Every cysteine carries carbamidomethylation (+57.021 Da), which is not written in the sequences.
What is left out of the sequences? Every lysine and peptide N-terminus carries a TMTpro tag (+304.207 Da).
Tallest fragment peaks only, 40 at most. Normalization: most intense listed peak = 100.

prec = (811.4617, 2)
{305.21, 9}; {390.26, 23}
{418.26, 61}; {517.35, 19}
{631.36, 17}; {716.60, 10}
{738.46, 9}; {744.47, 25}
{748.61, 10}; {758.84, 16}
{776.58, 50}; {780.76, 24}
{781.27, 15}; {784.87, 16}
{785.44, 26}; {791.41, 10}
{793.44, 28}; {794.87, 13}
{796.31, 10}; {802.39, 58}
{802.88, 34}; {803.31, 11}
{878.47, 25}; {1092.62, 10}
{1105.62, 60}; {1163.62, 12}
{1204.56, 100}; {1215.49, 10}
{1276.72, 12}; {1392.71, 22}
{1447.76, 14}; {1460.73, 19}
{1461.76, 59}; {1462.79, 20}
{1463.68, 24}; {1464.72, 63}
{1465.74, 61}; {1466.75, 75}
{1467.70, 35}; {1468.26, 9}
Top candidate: IVNLSSSSALGNR
Match confidence: firm
PTMs: only the fixed ones
Elemental formula: C62[13C]7H121N19[15N]2O23
Error: -1.9 ppm
Backbone bonds with an ion: 9 of 12
Residues whose order the peaks leave open: G11-N12
Annotation:
| m/z | ion |
|---|---|
| 390.26 | a1 |
| 418.26 | b1 |
| 517.35 | b2 |
| 631.36 | b3 |
| 744.47 | b4 |
| 791.41 | y8 |
| 802.39 | parent-H2O^2+ |
| 878.47 | y9 |
| 1092.62 | b8 |
| 1105.62 | y11 |
| 1163.62 | b9 |
| 1204.56 | y12 |
| 1276.72 | b10 |
| 1447.76 | b12 |

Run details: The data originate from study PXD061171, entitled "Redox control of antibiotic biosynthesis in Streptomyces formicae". Sample: Streptomyces formicae. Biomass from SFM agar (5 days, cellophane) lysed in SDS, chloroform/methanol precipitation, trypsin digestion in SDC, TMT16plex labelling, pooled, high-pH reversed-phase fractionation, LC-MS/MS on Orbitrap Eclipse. The sample: material: whole-cell biomass; medium: SFM agar; time: 5 days growth. Protein digestion was performed with trypsin. Fragment spectra were generated by CID and measured on Orbitrap Eclipse. MS2 resolution: low (0.5 m/z tolerance).